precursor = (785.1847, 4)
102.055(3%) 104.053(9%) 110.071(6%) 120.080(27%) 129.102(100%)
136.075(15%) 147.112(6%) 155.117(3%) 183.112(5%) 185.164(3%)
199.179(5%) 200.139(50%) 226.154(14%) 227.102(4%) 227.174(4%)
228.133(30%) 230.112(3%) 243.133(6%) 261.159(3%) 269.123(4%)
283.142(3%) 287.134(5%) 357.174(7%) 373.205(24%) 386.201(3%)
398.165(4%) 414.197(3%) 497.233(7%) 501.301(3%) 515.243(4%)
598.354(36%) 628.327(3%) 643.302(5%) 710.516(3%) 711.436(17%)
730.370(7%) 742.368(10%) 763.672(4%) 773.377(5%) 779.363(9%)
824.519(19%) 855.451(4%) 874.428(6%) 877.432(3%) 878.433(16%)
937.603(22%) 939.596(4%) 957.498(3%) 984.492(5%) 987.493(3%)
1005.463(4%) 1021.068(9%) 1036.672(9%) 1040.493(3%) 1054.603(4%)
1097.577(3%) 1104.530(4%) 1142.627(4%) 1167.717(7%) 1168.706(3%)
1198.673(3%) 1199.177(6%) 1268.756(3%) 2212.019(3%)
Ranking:
1) (+57.02)-VAEGTQVIELPFKGDDITMVLILPKPEK (moderate)
Fragment ions: 147.112 (y(1) +K), 373.205 (y(3) +PE), 501.301 (y(4) +K), 598.354 (y(5) +P), 711.436 (y(6) +L), 824.519 (y(7) +I), 937.603 (y(8) +L), 1036.672 (y(9) +V), 1167.717 (y(10) +M), 1268.756 (y(11) +T), 1021.068 (y(18)(2+)), 1198.673 (y(21)(2+) +IEL), 228.133 (b(2) +(+57.02)-VA), 357.174 (b(3) +E), 414.197 (b(4) +G), 515.243 (b(5) +T), 643.302 (b(6) +Q), 742.368 (b(7) +V), 855.451 (b(8) +I), 984.492 (b(9) +E), 1097.577 (b(10) +L), 497.233 (b(5)-18), 129.102 (a(1)), 200.139 (a(2)), 386.201 (a(4)), 199.179 (internal LI-28), 226.154 (internal PK), 227.102 (internal PE), 227.174 (internal LI), 230.112 (internal TQ), 243.133 (internal IE), 269.123 (internal GTQ-18), 287.134 (internal GTQ), 102.055 (E immonium), 104.053 (M immonium), 120.080 (F immonium), 1199.177 (y(21)(2+) 13C)

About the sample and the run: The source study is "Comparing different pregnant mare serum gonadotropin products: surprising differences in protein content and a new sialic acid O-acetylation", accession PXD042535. The biological source of the sample is Equus caballus. Experimental condition: material: pregnant mare serum gonadotropin product; product: company B. The digesting enzyme was trypsin. Spectra from Q Exactive.